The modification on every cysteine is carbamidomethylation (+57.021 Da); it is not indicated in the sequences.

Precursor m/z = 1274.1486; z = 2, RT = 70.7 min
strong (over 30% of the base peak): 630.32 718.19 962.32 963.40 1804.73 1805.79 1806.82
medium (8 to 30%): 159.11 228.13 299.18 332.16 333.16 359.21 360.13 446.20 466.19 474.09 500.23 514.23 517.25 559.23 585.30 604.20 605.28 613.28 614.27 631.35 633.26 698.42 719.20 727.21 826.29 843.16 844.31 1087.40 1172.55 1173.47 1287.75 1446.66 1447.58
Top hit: AIFANLLPGNSYNPIPFPFDPDK [0.90]
Mods: none
Formula: C122H175N27O33
Calculated monoisotopic mass: 2546.2846 Da
Mass error: -0.8 ppm
Matched intensity: 49%
Cleavages seen: 10 of 22
Measured neutral mass: 2546.283 Da
Explained peaks:
- 359.21: y3
- 474.09: y4
- 718.19: y6
- 962.32: y8
- 1172.55: y10
- 826.29: y14^2+
- 1804.73: y16
- 332.16: b3
- 517.25: b5
- 630.32: b6
- 604.20: y5-NH3
- 500.23: b5-NH3
- 613.28: b6-NH3
- 614.27: b6-NH3 M+1
- 631.35: b6 M+1
- 719.20: y6 M+1
- 963.40: y8 M+1
- 1173.47: y10 M+1

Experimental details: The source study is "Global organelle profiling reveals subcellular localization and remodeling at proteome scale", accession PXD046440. Organisms in this study: Homo sapiens and Human coronavirus OC43. The sample: strain: HEK293; material: cells. The proteins were cleaved with trypsin. Instrument and fragmentation method: Orbitrap Fusion Lumos, HCD. Fragment masses are of low resolution, good to about 0.5 m/z.